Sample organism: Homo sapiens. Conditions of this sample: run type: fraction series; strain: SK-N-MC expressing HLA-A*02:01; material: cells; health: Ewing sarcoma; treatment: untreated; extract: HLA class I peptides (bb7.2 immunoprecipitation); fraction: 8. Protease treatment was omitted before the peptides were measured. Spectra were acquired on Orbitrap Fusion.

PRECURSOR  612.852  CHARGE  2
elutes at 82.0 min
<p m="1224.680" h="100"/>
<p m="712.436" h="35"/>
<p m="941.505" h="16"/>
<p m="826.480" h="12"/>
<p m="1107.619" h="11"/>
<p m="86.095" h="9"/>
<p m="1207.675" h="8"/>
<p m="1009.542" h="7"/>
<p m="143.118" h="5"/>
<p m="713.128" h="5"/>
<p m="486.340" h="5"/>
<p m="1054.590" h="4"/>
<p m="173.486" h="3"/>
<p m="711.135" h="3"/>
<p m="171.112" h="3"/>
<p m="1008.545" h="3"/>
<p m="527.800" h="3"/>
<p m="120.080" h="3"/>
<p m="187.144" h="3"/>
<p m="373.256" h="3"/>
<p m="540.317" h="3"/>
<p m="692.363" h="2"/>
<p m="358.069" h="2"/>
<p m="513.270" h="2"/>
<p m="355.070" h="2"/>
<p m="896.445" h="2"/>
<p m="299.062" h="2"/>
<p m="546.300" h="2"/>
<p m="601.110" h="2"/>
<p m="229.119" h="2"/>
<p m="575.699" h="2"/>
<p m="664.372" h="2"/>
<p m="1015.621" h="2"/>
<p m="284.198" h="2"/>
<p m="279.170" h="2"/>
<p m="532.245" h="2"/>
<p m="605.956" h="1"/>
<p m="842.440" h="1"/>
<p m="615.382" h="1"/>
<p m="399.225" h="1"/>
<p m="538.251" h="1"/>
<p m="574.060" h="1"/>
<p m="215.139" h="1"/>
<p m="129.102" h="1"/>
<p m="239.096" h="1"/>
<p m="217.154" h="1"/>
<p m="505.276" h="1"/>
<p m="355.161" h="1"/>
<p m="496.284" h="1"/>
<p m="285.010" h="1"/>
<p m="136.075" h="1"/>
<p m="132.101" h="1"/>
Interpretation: GLLDNPELRVV
P(correct): 0.99
Calculated monoisotopic mass: 1223.6874 Da | Share of listed intensity explained: 40% | Cleavages seen: 9 of 10 | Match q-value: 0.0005 | Organism: Homo sapiens
Fragment assignments: 217.154 y2 +VV, 373.256 y3 +R, 486.340 y4 +L, 615.382 y5 +E, 712.436 y6 +P, 826.480 y7 +N, 941.505 y8 +D, 1054.590 y9 +L, 527.800 y9^2+, 171.112 b2 +GL, 284.198 b3 +L, 399.225 b4 +D, 513.270 b5 +N, 1008.545 b9, 1107.619 b10 +V, 143.118 a2, 86.095 Imm-L/I